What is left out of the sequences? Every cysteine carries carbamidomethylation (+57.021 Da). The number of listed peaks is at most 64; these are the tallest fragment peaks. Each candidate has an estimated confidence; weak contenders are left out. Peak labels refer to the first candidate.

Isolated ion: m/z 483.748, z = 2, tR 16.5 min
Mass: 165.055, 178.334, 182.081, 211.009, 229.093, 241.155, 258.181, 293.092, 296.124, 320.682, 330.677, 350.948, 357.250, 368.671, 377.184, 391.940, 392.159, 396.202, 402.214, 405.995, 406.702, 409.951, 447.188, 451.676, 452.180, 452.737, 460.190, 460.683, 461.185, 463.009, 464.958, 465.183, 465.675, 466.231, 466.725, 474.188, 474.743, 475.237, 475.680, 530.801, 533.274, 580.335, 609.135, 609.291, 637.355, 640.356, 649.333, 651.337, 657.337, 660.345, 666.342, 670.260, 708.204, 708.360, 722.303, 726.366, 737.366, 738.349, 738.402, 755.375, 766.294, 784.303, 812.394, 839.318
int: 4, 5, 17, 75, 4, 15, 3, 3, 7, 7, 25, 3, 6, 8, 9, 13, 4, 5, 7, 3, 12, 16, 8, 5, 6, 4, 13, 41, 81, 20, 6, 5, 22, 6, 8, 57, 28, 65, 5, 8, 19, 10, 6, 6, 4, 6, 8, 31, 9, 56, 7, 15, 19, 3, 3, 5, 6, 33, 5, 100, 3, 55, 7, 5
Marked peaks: y5 = 637.355, y6 +T = 738.402, b2 +NN = 229.093, p-H2O 2+ = 474.743, p-NH3 2+ = 475.237
Assignment: NNTEFITK (80%); something unlisted (20%)
Neutral mass: 965.481 Da

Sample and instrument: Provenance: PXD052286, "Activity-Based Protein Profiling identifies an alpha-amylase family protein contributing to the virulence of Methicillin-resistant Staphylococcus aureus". Species sampled: Staphylococcus aureus. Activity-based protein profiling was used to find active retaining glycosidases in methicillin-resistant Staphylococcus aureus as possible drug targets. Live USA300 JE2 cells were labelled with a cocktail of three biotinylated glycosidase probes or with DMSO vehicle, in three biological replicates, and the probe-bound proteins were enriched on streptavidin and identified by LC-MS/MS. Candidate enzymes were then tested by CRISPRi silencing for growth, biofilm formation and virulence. Sample details: strain: USA300 JE2; material: cells; medium: tryptic soy agar with 100 mM MgCl2; time: 24 h growth; extract: streptavidin enrichment of probe-labelled proteins. Protease used: trypsin. How were the spectra acquired? On LTQ Orbitrap, using CID.